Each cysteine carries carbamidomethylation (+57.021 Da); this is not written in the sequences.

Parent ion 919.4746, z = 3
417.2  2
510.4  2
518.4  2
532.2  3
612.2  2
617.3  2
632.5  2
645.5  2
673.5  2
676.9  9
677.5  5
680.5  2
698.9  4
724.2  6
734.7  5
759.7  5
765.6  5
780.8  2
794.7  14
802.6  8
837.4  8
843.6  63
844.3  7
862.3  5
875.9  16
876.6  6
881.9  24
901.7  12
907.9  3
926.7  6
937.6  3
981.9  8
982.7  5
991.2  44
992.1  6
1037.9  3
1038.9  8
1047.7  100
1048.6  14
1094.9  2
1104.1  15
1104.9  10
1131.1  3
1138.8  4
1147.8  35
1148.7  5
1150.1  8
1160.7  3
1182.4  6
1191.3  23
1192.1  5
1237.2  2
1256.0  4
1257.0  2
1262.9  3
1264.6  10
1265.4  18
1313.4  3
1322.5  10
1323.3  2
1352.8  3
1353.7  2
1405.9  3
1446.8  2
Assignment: IDFSSILETFK(+8.01)DSLSQEQEVTR(+10.01)R(+10.01)
Reliability: 0.99
Not ruled out: none close
Mods: a heavy SILAC label on K11, a heavy SILAC label on R22 and a heavy SILAC label on R23; Calculated monoisotopic mass: 2755.4023 Da; Precursor error: -0.1 ppm; Share of listed intensity explained: 65%; Cleavages seen: 12 of 22; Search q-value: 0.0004; Source protein: Bacterial non-heme ferritin (ftnA, Q99SZ3); Position in protein: 78-100
Assigned peaks:
417.2  2 "none"
510.4  2 "none"
518.4  2 "none"
532.2  3 "b5-H2O"
612.2  2 "none"
617.3  2 "none"
632.5  2 "none"
645.5  2 "none"
673.5  2 "none"
676.9  9 "y11++"
677.5  5 "none"
680.5  2 "y5"
698.9  4 "none"
724.2  6 "none"
734.7  5 "none"
759.7  5 "none"
765.6  5 "none"
780.8  2 "none"
794.7  14 "y20+++ or b14-NH3++"
802.6  8 "y13++"
837.4  8 "none"
843.6  63 "y21+++"
844.3  7 "none"
862.3  5 "none"
875.9  16 "y14++"
876.6  6 "none"
881.9  24 "y22+++"
901.7  12 "b16-H2O++"
907.9  3 "none"
926.7  6 "y15++"
937.6  3 "y7"
981.9  8 "none"
982.7  5 "none"
991.2  44 "y16++"
992.1  6 "none"
1037.9  3 "none"
1038.9  8 "b18++ or y17-H2O++"
1047.7  100 "y17++"
1048.6  14 "none"
1094.9  2 "none"
1104.1  15 "none"
1104.9  10 "none"
1131.1  3 "none"
1138.8  4 "none"
1147.8  35 "y19++"
1148.7  5 "none"
1150.1  8 "none"
1160.7  3 "none"
1182.4  6 "none"
1191.3  23 "y20++"
1192.1  5 "none"
1237.2  2 "none"
1256.0  4 "none"
1257.0  2 "none"
1262.9  3 "none"
1264.6  10 "y21++"
1265.4  18 "none"
1313.4  3 "none"
1322.5  10 "y22++"
1323.3  2 "none"
1352.8  3 "y11"
1353.7  2 "y11 isotope"
1405.9  3 "none"
1446.8  2 "none"

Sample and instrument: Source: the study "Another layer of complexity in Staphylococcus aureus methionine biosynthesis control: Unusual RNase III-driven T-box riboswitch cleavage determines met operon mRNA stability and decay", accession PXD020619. The sample derives from Staphylococcus aureus subsp. aureus str. Newman. The sample: strain: Newman; material: cells; medium: chemically defined medium without methionine; treatment: methionine addition after methionine deprivation; dose: 10 mM methionine. Protein cleavage by trypsin. Fragment masses are of low resolution, good to about 0.5 m/z.